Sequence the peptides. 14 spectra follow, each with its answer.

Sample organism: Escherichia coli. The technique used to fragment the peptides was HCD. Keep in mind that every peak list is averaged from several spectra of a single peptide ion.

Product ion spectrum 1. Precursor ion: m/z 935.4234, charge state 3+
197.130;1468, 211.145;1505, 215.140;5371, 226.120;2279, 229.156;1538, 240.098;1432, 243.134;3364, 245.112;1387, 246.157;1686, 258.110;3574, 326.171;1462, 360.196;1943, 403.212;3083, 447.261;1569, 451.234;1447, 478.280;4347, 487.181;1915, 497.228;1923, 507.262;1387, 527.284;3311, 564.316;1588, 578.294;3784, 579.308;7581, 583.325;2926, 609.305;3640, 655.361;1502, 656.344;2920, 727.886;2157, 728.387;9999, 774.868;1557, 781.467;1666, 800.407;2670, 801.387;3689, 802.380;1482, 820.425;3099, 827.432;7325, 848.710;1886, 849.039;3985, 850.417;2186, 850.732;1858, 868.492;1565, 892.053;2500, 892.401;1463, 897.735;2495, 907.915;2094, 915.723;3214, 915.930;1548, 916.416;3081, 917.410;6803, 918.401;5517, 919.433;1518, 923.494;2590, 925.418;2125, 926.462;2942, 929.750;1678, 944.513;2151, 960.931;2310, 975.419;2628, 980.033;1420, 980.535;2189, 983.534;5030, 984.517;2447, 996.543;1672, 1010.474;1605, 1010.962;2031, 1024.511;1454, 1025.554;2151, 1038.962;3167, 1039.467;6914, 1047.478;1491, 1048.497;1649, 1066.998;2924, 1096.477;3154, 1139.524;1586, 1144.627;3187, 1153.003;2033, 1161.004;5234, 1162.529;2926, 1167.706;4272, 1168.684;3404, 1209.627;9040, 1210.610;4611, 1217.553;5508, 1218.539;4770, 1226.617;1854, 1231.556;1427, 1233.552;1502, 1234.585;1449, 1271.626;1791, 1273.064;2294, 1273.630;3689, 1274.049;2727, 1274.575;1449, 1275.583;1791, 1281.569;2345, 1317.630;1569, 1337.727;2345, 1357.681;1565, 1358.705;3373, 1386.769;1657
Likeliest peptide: IEQLEDKDWEREWMDNFHPMR (almost certain)
Chemical formula: C123H178N34O38S2
Intensity explained: 23%
Bond coverage: 12 of 20
Ions assigned:
* 215.140 = a2
* 243.134 = b2
* 403.212 = y3
* 801.387 = y6
* 802.380 = y6 isotope
* 897.735 = y20^3+
* 916.416 = y7
* 917.410 = y13^2+
* 929.750 = precursor-17^3+
* 1038.962 = y15^2+
* 1039.467 = y15^2+ isotope
* 1047.478 = y8
* 1048.497 = y8 isotope
* 1096.477 = y16^2+
* 1139.524 = b9-18
* 1161.004 = y17^2+
* 1217.553 = y18^2+
* 1233.552 = y9
* 1273.064 = y19-17^2+
* 1281.569 = y19^2+

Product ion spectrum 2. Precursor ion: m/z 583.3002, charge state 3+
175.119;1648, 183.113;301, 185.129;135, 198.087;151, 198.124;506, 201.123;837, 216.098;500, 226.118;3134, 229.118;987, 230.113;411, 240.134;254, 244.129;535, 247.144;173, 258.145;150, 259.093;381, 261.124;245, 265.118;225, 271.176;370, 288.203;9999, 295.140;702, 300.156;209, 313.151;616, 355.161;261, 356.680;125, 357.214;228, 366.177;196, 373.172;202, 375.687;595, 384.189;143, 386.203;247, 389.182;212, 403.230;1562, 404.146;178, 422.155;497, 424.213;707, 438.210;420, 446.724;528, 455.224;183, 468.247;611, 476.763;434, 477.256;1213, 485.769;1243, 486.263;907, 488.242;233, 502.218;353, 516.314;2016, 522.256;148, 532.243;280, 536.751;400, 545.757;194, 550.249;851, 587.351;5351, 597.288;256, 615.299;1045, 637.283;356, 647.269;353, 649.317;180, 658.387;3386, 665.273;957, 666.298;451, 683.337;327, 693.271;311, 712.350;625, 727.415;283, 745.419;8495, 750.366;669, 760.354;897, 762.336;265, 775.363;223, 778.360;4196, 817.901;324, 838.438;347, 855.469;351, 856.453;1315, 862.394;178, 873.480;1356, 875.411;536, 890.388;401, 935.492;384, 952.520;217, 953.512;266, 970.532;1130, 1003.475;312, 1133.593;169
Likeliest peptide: IDKEEYPQSAAIDLR (almost certain)
Chemical formula: C76H122N20O27
Intensity explained: 88%
Bond coverage: 13 of 14
Ions assigned:
* 175.119 = y1
* 185.129 = internal AI
* 198.087 = internal QS-18
* 198.124 = internal PQ-28
* 201.123 = a2
* 216.098 = internal QS
* 226.118 = internal PQ
* 229.118 = b2
* 230.113 = internal SAA
* 240.134 = internal KE-18
* 244.129 = internal DK
* 258.145 = internal KE
* 259.093 = internal EE
* 261.124 = internal YP
* 271.176 = y2-17
* 288.203 = y2
* 295.140 = internal PQS-18
* 300.156 = internal AID
* 313.151 = internal PQS
* 355.161 = internal DKE-18
* 357.214 = b3
* 373.172 = internal DKE
* 384.189 = internal PQSA
* 386.203 = y3-17
* 389.182 = internal YPQ
* 403.230 = y3
* 404.146 = internal EEY-18
* 422.155 = internal EEY
* 438.210 = b7^2+
* 455.224 = internal PQSAA
* 468.247 = b4-18
* 476.763 = y9-18^2+
* 477.256 = y9-17^2+
* 485.769 = y9^2+
* 486.263 = y9^2+ isotope
* 502.218 = internal DKEE
* 516.314 = y4
* 536.751 = b9-18^2+
* 545.757 = b9^2+
* 550.249 = internal KEEY
* 587.351 = y5
* 597.288 = b5-18
* 615.299 = b5
* 658.387 = y6
* 727.415 = y7-18
* 745.419 = y7
* 750.366 = a6
* 760.354 = b6-18
* 778.360 = b6
* 817.901 = y14^2+
* 855.469 = y8-18
* 856.453 = y8-17
* 873.480 = y8
* 875.411 = b7
* 952.520 = y9-18
* 953.512 = y9-17
* 970.532 = y9
* 1003.475 = b8
* 1133.593 = y10

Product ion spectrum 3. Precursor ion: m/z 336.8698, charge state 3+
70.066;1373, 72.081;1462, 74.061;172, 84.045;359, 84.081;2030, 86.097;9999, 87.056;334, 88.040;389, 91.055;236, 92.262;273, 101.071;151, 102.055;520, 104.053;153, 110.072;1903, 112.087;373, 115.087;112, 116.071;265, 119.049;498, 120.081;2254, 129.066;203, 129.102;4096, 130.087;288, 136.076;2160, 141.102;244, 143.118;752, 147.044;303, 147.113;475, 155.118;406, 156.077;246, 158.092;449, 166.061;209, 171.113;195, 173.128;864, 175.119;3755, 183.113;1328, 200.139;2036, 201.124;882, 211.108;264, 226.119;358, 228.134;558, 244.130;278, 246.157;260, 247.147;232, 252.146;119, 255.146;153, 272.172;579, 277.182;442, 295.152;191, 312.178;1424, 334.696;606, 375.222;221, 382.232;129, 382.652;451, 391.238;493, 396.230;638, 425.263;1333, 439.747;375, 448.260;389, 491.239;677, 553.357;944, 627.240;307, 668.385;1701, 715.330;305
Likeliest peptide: INLDKIHR (almost certain)
Chemical formula: C44H77N15O12
Intensity explained: 55%
Bond coverage: 7 of 7
Ions assigned:
* 84.081 = imm K-17
* 86.097 = imm L/I
* 87.056 = imm N
* 88.040 = imm D
* 110.072 = imm H
* 112.087 = imm R-17
* 158.092 = y1-17
* 175.119 = y1
* 200.139 = a2
* 211.108 = b2-17
* 228.134 = b2
* 244.130 = internal DK
* 277.182 = y4^2+
* 295.152 = y2-17
* 312.178 = y2
* 334.696 = y5^2+
* 382.232 = y6-18^2+
* 391.238 = y6^2+
* 425.263 = y3
* 439.747 = y7-17^2+
* 448.260 = y7^2+
* 553.357 = y4
* 668.385 = y5

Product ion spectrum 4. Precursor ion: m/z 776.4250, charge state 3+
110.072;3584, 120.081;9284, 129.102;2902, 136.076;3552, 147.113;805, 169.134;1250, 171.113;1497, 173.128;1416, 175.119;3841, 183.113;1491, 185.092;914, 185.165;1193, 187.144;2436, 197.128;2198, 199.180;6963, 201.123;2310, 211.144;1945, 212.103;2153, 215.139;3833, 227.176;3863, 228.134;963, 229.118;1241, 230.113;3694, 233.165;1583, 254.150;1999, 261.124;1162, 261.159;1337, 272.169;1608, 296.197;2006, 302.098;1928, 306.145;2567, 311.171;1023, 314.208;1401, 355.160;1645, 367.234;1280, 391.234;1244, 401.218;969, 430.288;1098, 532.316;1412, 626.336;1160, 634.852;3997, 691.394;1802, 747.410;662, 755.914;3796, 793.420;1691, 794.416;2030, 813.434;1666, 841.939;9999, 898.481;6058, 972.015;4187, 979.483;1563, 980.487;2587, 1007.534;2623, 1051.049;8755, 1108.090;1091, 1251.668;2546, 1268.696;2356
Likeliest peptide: ILSAFIGDEIPQEILEERVR (almost certain)
Chemical formula: C104H171N27O33
Intensity explained: 67%
Bond coverage: 11 of 19
Ions assigned:
* 120.081 = imm F
* 171.113 = internal IG
* 173.128 = internal LS-28
* 175.119 = y1
* 183.113 = internal LS-18
* 199.180 = a2
* 201.123 = internal LS
* 211.144 = internal IP
* 227.176 = b2
* 233.165 = internal FI-28
* 261.159 = internal FI
* 296.197 = b3-18
* 302.098 = internal GDE
* 306.145 = internal SAF
* 314.208 = b3
* 355.160 = internal PQE
* 367.234 = b4-18
* 430.288 = y3
* 532.316 = b5
* 626.336 = y10-17^2+
* 634.852 = y10^2+
* 691.394 = y11^2+
* 755.914 = y12^2+
* 813.434 = y13^2+
* 841.939 = y14^2+
* 898.481 = y15^2+
* 972.015 = y16^2+
* 1007.534 = y17^2+
* 1051.049 = y18^2+
* 1251.668 = y10-17
* 1268.696 = y10

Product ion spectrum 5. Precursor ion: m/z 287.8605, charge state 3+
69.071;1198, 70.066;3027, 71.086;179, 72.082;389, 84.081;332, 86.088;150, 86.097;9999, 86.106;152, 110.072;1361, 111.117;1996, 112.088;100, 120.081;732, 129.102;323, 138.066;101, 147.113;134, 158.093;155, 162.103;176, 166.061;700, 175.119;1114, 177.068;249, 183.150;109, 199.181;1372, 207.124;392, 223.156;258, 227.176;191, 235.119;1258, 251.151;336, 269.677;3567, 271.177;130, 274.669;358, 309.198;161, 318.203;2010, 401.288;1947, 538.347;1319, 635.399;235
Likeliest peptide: IIPHLIR (almost certain)
Chemical formula: C41H72N12O8
Intensity explained: 79%
Bond coverage: 4 of 6
Ions assigned:
* 70.066 = imm P
* 86.097 = imm L/I
* 110.072 = imm H
* 112.088 = imm R-17
* 158.093 = y1-17
* 175.119 = y1
* 199.181 = a2
* 207.124 = internal PH-28
* 223.156 = internal HL-28
* 227.176 = b2
* 235.119 = internal PH
* 251.151 = internal HL
* 269.677 = y4^2+
* 271.177 = y2-17
* 318.203 = y5^2+
* 401.288 = y3
* 538.347 = y4
* 635.399 = y5

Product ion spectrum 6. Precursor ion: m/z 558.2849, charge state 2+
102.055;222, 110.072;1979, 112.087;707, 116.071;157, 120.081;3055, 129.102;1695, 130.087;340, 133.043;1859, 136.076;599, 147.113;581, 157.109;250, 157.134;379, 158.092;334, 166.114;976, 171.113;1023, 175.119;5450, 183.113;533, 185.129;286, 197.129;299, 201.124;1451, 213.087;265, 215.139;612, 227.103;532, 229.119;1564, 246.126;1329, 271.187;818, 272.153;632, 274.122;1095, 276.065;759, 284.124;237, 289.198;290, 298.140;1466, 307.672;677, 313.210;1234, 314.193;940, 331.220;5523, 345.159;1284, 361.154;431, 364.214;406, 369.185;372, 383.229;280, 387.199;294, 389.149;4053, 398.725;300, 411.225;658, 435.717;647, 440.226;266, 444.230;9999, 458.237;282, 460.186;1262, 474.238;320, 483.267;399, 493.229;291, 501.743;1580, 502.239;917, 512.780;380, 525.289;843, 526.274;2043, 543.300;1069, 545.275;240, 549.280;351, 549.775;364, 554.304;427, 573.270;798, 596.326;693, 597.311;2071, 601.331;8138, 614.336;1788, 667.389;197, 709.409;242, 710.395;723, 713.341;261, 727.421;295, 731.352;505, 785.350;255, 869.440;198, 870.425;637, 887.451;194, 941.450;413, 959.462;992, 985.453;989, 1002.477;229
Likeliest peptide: IDC[+57.0215]LAPDRR (almost certain)
Chemical formula: C45H78N16O15S
Intensity explained: 68%
Bond coverage: 7 of 8
Ions assigned:
* 112.087 = imm R-17
* 133.043 = imm C(cam)
* 157.109 = y1-18
* 157.134 = internal LA-28
* 158.092 = y1-17
* 175.119 = y1
* 185.129 = internal LA
* 201.124 = a2
* 213.087 = internal PD
* 229.119 = b2
* 246.126 = internal C[+57.0215]L-28
* 272.153 = y4^2+
* 274.122 = internal C[+57.0215]L
* 276.065 = internal DC[+57.0215]
* 284.124 = internal APD
* 307.672 = y5^2+
* 313.210 = y2-18
* 314.193 = y2-17
* 331.220 = y2
* 345.159 = internal C[+57.0215]LA
* 361.154 = a3
* 364.214 = y6^2+
* 369.185 = internal PDR
* 389.149 = b3
* 435.717 = y7-17^2+
* 440.226 = internal APDR
* 444.230 = y7^2+
* 460.186 = internal DC[+57.0215]LA
* 474.238 = a4
* 493.229 = y8-17^2+
* 501.743 = y8^2+
* 502.239 = b4
* 525.289 = y4-18
* 526.274 = y4-17
* 543.300 = y4
* 545.275 = a5
* 549.280 = precursor-18^2+
* 549.775 = precursor-17^2+
* 573.270 = b5
* 596.326 = y5-18
* 597.311 = y5-17
* 614.336 = y5
* 709.409 = y6-18
* 710.395 = y6-17
* 727.421 = y6
* 785.350 = b7
* 869.440 = y7-18
* 870.425 = y7-17
* 887.451 = y7
* 941.450 = b8
* 985.453 = y8-17
* 1002.477 = y8

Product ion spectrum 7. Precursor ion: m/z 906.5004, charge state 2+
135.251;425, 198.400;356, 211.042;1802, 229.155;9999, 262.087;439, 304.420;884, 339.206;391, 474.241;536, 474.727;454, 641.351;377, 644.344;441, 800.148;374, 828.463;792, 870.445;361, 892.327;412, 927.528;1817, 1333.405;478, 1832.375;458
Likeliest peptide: IVNM[+15.9949]VALAVVEAQTQPL (highly likely)
Chemical formula: C80H138N20O25S
Intensity explained: 69%
Bond coverage: 5 of 16
Ions assigned:
* 229.155 = y2
* 262.087 = internal NM[+15.9949]
* 339.206 = y3-18
* 474.241 = b4
* 644.344 = b6
* 828.463 = b8
* 927.528 = b9

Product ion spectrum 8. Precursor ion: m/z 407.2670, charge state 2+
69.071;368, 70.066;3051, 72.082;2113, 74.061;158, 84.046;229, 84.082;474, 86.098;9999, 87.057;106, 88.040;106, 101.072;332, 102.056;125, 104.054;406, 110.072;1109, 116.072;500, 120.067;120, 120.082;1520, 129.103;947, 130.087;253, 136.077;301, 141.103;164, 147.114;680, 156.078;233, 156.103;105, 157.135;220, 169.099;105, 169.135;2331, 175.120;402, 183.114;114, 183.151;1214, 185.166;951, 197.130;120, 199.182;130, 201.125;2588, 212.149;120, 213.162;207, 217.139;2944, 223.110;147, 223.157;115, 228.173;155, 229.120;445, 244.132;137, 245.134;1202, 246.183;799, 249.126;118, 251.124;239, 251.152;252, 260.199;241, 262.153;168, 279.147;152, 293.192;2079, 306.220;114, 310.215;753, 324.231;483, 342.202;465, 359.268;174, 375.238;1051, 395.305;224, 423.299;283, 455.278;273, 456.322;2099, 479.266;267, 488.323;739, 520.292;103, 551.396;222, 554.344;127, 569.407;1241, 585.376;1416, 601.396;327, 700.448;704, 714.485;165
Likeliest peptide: IMLPLVK (almost certain)
Chemical formula: C39H72N8O8S
Intensity explained: 58%
Bond coverage: 6 of 6
Ions assigned:
* 70.066 = imm P
* 72.082 = imm V
* 84.082 = imm K-17
* 86.098 = imm L/I
* 104.054 = imm M
* 129.103 = y1-18
* 130.087 = y1-17
* 147.114 = y1
* 185.166 = internal LV-28
* 213.162 = internal LV
* 217.139 = a2
* 228.173 = y2-18
* 245.134 = b2
* 246.183 = y2
* 310.215 = internal PLV
* 324.231 = internal LPL
* 359.268 = y3
* 423.299 = internal LPLV
* 455.278 = internal MLPL
* 456.322 = y4
* 569.407 = y5
* 700.448 = y6

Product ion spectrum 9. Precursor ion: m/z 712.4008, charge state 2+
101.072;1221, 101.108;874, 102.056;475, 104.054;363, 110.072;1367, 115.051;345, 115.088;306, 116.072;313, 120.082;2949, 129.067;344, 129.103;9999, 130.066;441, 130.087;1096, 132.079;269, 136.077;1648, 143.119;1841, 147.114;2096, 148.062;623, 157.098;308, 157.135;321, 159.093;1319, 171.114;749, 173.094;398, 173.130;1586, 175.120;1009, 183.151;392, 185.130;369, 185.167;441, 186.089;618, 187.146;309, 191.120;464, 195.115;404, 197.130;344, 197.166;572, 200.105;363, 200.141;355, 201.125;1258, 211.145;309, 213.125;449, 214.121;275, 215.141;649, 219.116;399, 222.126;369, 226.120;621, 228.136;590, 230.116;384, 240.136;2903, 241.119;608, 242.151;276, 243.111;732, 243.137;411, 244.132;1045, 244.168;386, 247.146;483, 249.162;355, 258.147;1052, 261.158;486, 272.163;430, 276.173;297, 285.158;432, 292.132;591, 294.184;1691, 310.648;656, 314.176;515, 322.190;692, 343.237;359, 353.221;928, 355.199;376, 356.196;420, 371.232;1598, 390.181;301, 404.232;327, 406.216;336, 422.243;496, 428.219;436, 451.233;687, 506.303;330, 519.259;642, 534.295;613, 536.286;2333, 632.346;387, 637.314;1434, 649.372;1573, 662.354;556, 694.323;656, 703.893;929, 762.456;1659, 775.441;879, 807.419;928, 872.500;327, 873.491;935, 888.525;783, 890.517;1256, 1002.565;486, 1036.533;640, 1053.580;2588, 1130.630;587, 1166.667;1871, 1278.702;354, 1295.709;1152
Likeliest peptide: KEIYQLINQFK (almost certain)
Chemical formula: C67H106N16O18
Intensity explained: 63%
Bond coverage: 10 of 10
Ions assigned:
* 101.072 = imm Q
* 101.108 = a1
* 102.056 = imm E
* 120.082 = imm F
* 129.103 = y1-18
* 130.087 = y1-17
* 136.077 = imm Y
* 147.114 = y1
* 200.141 = internal IN-28
* 215.141 = internal EI-28
* 228.136 = internal IN
* 240.136 = b2-18
* 241.119 = b2-17
* 242.151 = internal QL
* 243.111 = internal NQ
* 243.137 = internal EI
* 258.147 = b2
* 276.173 = y2-18
* 292.132 = internal YQ
* 294.184 = y2
* 343.237 = a3
* 353.221 = b3-18
* 356.196 = internal INQ
* 371.232 = b3
* 390.181 = internal NQF
* 404.232 = y3-18
* 422.243 = y3
* 506.303 = a4
* 519.259 = y4-17
* 534.295 = b4
* 536.286 = y4
* 632.346 = y5-17
* 649.372 = y5
* 662.354 = b5
* 703.893 = precursor-17^2+
* 762.456 = y6
* 775.441 = b6
* 873.491 = y7-17
* 888.525 = b7
* 890.517 = y7
* 1002.565 = b8
* 1053.580 = y8
* 1130.630 = b9
* 1166.667 = y9
* 1295.709 = y10

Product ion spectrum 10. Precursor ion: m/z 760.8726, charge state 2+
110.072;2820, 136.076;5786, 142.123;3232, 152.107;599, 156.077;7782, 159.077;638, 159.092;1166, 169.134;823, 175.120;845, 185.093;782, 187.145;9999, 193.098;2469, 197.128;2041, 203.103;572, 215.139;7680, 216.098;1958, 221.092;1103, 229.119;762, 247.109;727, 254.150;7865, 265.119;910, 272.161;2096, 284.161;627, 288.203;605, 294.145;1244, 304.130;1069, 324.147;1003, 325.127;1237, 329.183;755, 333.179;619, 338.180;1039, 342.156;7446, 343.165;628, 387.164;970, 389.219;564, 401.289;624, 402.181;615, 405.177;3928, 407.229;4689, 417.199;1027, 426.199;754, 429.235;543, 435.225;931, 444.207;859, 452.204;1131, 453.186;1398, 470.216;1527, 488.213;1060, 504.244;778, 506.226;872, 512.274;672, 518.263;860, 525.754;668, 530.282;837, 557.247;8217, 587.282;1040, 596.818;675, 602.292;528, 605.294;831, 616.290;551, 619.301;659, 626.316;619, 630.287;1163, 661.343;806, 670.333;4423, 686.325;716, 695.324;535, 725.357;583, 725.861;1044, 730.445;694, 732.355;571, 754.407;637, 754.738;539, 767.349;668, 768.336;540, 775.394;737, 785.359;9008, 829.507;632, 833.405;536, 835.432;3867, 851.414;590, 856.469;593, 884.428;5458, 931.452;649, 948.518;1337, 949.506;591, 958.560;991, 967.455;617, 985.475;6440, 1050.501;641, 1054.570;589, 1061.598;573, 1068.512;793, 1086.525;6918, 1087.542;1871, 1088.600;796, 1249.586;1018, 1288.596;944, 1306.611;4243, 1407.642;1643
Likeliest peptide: ITGYTTVDISQWH (almost certain)
Chemical formula: C69H101N17O22
Intensity explained: 73%
Bond coverage: 11 of 12
Ions assigned:
* 110.072 = imm H
* 136.076 = imm Y
* 156.077 = y1
* 159.077 = internal TG
* 159.092 = imm W
* 185.093 = internal TT-18
* 187.145 = a2
* 193.098 = internal GY-28
* 197.128 = b2-18
* 203.103 = internal TT
* 215.139 = b2
* 216.098 = internal SQ
* 221.092 = internal GY
* 229.119 = internal DI
* 247.109 = internal YT-18
* 254.150 = b3-18
* 265.119 = internal YT
* 272.161 = b3
* 324.147 = y2-18
* 329.183 = internal ISQ
* 342.156 = y2
* 343.165 = y2 isotope
* 402.181 = internal SQW
* 407.229 = a4
* 417.199 = internal TTVD
* 429.235 = internal TVDI
* 435.225 = b4
* 444.207 = internal DISQ
* 452.204 = y3-18
* 453.186 = y3-17
* 470.216 = y3
* 518.263 = b5-18
* 557.247 = y4
* 616.290 = y10-18^2+
* 670.333 = y5
* 695.324 = y12-18^2+
* 767.349 = y6-18
* 768.336 = y6-17
* 785.359 = y6
* 833.405 = b8-18
* 851.414 = b8
* 884.428 = y7
* 985.475 = y8
* 1068.512 = y9-18
* 1086.525 = y9
* 1087.542 = y9 isotope
* 1249.586 = y10
* 1288.596 = y11-18
* 1306.611 = y11

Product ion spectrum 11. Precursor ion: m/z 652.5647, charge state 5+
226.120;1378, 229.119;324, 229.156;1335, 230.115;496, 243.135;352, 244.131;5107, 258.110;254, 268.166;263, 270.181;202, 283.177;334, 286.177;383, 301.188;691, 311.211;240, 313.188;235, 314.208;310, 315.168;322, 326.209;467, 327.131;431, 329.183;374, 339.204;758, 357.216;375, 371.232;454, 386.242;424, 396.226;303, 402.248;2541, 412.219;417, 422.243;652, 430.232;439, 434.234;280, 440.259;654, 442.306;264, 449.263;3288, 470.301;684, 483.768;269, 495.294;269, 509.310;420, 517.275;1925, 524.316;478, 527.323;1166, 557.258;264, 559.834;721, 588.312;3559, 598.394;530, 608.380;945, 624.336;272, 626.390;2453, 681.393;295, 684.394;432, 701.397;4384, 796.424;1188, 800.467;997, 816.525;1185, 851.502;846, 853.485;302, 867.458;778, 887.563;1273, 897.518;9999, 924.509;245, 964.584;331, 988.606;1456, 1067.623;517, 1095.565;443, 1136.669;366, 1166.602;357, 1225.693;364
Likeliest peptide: IVTGVGVPQITAVADAVEALEGTGIPVIADGGIR (highly likely)
Chemical formula: C144H244N38O47
Intensity explained: 66%
Bond coverage: 16 of 33
Ions assigned:
* 226.120 = internal PQ
* 229.119 = internal VE
* 243.135 = internal LE
* 258.110 = internal ADA
* 268.166 = internal GIP
* 286.177 = internal ITA
* 313.188 = internal GVGV
* 314.208 = b3
* 315.168 = internal TGVG
* 329.183 = internal GTGI
* 339.204 = internal PQI
* 357.216 = internal VTGV
* 371.232 = b4
* 402.248 = y4
* 440.259 = y9-18^2+
* 442.306 = a5
* 449.263 = y9^2+
* 470.301 = b5
* 509.310 = b6-18
* 517.275 = y5
* 527.323 = b6
* 588.312 = y6
* 598.394 = a7
* 608.380 = b7-18
* 626.390 = b7
* 701.397 = y7
* 800.467 = y8
* 851.502 = b9
* 897.518 = y9
* 964.584 = b10
* 1067.623 = y11
* 1136.669 = b12
* 1225.693 = y13

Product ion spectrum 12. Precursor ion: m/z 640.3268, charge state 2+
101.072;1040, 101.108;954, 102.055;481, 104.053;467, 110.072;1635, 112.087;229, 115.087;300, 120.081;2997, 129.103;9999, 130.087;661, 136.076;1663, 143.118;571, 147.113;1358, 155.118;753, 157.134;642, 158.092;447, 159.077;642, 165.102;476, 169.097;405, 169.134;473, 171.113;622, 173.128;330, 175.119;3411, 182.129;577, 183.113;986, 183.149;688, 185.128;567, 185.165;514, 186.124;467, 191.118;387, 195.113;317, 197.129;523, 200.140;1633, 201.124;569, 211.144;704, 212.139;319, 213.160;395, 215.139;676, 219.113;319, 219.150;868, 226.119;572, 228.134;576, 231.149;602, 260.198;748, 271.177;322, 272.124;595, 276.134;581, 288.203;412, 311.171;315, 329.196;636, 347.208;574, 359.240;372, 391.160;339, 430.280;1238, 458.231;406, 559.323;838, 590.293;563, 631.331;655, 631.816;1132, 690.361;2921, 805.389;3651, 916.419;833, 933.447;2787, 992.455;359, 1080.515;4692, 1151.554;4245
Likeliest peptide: KAFQDMEAALR (almost certain)
Chemical formula: C55H90N16O17S
Intensity explained: 59%
Bond coverage: 10 of 10
Ions assigned:
* 101.072 = imm Q
* 101.108 = a1
* 102.055 = imm E
* 104.053 = imm M
* 112.087 = imm R-17
* 120.081 = imm F
* 157.134 = internal AL-28
* 158.092 = y1-17
* 175.119 = y1
* 182.129 = b2-18
* 183.113 = b2-17
* 185.128 = internal AL
* 191.118 = internal AF-28
* 200.140 = b2
* 219.113 = internal AF
* 271.177 = y2-17
* 272.124 = internal EAA
* 276.134 = internal FQ
* 288.203 = y2
* 329.196 = b3-18
* 347.208 = b3
* 359.240 = y3
* 391.160 = internal FQD
* 430.280 = y4
* 559.323 = y5
* 590.293 = b5
* 631.816 = precursor-17^2+
* 690.361 = y6
* 805.389 = y7
* 916.419 = y8-17
* 933.447 = y8
* 992.455 = b9
* 1080.515 = y9
* 1151.554 = y10

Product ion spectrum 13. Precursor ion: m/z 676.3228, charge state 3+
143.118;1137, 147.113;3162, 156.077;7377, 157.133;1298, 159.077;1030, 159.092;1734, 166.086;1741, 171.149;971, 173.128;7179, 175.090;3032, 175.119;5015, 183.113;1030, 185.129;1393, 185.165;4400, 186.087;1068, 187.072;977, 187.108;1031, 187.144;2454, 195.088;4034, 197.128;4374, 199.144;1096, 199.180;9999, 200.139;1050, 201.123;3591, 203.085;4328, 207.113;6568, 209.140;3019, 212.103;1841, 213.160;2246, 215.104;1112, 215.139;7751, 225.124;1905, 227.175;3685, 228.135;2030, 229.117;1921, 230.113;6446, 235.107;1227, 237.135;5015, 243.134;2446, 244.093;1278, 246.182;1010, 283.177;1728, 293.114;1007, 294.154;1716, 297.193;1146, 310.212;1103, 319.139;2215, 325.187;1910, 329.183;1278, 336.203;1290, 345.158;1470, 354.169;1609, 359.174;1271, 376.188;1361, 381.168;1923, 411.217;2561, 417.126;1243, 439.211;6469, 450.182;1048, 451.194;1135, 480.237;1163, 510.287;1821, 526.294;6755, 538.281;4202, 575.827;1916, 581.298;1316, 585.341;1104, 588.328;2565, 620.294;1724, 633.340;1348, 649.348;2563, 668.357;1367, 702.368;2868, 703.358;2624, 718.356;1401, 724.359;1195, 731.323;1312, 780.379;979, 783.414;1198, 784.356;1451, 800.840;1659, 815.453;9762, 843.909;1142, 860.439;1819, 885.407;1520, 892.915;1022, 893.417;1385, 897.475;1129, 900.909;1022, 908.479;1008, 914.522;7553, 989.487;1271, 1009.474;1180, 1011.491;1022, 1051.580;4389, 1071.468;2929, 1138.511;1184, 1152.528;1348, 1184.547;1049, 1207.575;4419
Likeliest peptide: IITVDGDEIGEHQGLMYH (almost certain)
Chemical formula: C88H135N23O30S
Intensity explained: 14%
Bond coverage: 9 of 17
Ions assigned:
* 156.077 = y1
* 199.180 = a2
* 227.175 = b2
* 310.212 = b3-18
* 319.139 = y2
* 450.182 = y3
* 620.294 = y5
* 731.323 = y6-17
* 800.840 = y14^2+
* 885.407 = y7
* 1071.468 = y9
* 1184.547 = y10

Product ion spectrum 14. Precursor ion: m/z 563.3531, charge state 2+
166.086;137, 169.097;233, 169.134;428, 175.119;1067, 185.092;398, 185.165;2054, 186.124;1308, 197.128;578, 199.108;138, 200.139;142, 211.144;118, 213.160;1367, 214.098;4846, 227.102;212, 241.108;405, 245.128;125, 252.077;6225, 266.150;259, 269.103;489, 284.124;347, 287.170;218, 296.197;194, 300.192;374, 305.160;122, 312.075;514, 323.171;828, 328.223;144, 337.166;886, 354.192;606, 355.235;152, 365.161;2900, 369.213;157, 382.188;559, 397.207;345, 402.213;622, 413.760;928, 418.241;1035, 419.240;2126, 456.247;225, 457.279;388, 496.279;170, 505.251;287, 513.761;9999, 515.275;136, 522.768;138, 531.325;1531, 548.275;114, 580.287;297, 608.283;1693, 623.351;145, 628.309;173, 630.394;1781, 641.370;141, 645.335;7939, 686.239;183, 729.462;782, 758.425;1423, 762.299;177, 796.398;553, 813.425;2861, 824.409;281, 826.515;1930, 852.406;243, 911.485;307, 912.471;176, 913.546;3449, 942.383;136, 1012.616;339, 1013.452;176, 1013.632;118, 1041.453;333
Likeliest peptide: IVSPVVIGSVR (almost certain)
Chemical formula: C51H92N14O14
Intensity explained: 24%
Bond coverage: 8 of 10
Ions assigned:
* 175.119 = y1
* 185.165 = a2
* 213.160 = b2
* 296.197 = internal PVV
* 300.192 = b3
* 413.760 = y8^2+
* 418.241 = y4
* 457.279 = y9^2+
* 531.325 = y5
* 630.394 = y6
* 729.462 = y7
* 826.515 = y8
* 913.546 = y9
* 1012.616 = y10
* 1013.632 = y10 isotope